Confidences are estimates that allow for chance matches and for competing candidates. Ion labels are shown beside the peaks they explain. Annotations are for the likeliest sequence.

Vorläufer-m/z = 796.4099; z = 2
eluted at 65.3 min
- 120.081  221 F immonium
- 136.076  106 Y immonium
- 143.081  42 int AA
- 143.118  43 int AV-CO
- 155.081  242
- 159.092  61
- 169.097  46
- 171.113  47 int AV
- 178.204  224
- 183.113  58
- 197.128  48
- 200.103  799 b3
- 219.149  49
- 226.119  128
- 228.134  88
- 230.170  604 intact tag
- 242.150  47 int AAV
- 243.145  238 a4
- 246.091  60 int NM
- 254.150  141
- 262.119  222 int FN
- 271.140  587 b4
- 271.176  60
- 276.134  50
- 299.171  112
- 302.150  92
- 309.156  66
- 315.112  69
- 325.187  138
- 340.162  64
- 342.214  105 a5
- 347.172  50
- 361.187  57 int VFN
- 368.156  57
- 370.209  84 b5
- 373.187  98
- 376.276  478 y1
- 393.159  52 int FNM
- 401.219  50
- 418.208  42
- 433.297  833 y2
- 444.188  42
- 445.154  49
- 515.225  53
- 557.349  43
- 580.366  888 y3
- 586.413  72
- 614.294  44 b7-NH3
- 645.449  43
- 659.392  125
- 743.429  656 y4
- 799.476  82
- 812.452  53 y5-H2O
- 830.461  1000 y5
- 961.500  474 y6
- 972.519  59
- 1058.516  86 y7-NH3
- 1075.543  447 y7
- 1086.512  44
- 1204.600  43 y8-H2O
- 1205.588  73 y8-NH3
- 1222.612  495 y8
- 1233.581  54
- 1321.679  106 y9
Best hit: GAAAVFNMSYFGK[+229.1629] (99%)
Chemical formula: C71[13C]4H111N16[15N]O19S; Mass error: -0.9 ppm; Intensity explained: 77%; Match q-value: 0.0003; Protein match: Sarcosine dehydrogenase, mitochondrial (Sardh, Q99LB7); Residues: 567-579; Organism: Mus musculus; Observed mass: 1590.805 Da

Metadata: Derived from Mus musculus. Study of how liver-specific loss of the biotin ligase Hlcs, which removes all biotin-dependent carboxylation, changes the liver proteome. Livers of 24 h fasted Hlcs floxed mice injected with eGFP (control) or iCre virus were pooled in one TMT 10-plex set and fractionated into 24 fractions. The sample: run type: fraction series; material: liver; genotype: Hlcs floxed; time: 24 h fasted; tmt mix: eGFP-injected control and iCre-injected Hlcs liver knockout; fraction: 9. The proteins underwent trypsin digestion. Acquired on Orbitrap Fusion Lumos with HCD.